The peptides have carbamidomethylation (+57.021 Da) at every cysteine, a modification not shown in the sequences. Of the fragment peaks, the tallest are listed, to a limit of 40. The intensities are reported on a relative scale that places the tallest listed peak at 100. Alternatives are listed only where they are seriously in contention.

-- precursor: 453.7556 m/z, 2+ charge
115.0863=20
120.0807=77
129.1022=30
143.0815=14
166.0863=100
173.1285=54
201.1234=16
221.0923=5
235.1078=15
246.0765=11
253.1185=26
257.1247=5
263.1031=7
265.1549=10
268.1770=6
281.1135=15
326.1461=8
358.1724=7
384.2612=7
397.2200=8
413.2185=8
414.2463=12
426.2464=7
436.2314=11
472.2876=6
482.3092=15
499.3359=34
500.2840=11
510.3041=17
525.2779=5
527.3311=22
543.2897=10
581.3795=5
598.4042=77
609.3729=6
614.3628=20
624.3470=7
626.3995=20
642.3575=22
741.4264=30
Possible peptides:
1. AANTKGVVF: confident
Modifications: none; Chemical formula: C41H67N11O12; Calculated monoisotopic mass: 905.4971 Da; Intensity explained: 43%; Cleavages seen: 6 of 8; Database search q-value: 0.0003; Source protein: transketolase (tkt-1, O17759); Location: 459-467; Observed mass: 905.497 Da; Stretches of unproven order: K5-G6
Annotation: 115.09 (a2); 120.08 (imm(F)); 143.08 (b2); 166.09 (y1); 257.12 (b3); 265.15 (y2); 358.17 (b4); 384.26 (internal KGVV); 525.28 (b6-H2O); 543.29 (b6); 614.36 (a7); 624.35 (b7-H2O); 642.36 (b7); 741.43 (b8)

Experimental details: Species of origin: Caenorhabditis elegans. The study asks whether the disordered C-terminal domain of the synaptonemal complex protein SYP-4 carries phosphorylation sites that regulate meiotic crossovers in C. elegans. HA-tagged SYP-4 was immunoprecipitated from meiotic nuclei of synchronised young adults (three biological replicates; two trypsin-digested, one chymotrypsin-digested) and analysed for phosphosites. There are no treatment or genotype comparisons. Peptides were generated by digestion with chymotrypsin.